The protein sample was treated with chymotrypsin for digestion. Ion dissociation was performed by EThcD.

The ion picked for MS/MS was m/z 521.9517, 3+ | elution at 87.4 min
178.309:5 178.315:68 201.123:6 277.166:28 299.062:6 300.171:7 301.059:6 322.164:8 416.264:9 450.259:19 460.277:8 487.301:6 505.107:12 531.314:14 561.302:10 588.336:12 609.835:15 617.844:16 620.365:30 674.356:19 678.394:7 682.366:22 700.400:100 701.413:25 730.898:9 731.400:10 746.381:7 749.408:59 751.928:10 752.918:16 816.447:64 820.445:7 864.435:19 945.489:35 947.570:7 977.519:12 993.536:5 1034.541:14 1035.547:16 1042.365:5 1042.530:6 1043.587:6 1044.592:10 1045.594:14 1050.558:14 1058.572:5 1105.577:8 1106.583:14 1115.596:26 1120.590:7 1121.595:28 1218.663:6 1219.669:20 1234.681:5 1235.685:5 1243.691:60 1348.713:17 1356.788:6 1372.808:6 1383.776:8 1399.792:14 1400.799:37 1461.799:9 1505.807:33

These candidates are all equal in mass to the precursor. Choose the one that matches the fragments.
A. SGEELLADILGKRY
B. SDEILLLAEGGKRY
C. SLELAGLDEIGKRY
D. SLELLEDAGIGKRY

Option C: SLELAGLDEIGKRY. Matched b, y, c and z ions by option: 10 for A, 8 for B, 31 for C and 21 for D.

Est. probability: 99%
Labelled peaks:
m/z 700.400: c13++
m/z 816.447: c8
m/z 1243.691: c12
m/z 749.408: z6
m/z 945.489: c9
m/z 620.365: z5
m/z 1121.595: y10
m/z 1115.596: c11
m/z 701.413: c7
m/z 682.366: y12++
m/z 1219.669: z11+H
m/z 864.435: z7
m/z 450.259: z3
m/z 674.356: z12++
m/z 1348.713: z12+H
m/z 1035.547: z9+H
m/z 617.844: y11++
m/z 609.835: z11++
m/z 1106.583: z10+H
m/z 531.314: c5
m/z 1034.541: z9
m/z 1399.792: c13
m/z 1050.558: y9
m/z 588.336: c6
m/z 977.519: z8
m/z 561.302: y10++
m/z 731.400: z13++ isotope
m/z 1461.799: z13+H
m/z 730.898: z13++
m/z 322.164: z2
m/z 460.277: c4
m/z 1105.577: z10
m/z 1218.663: z11
m/z 201.123: b2
m/z 1058.572: c10
m/z 1235.685: y11 isotope
m/z 993.536: y8
m/z 1234.681: y11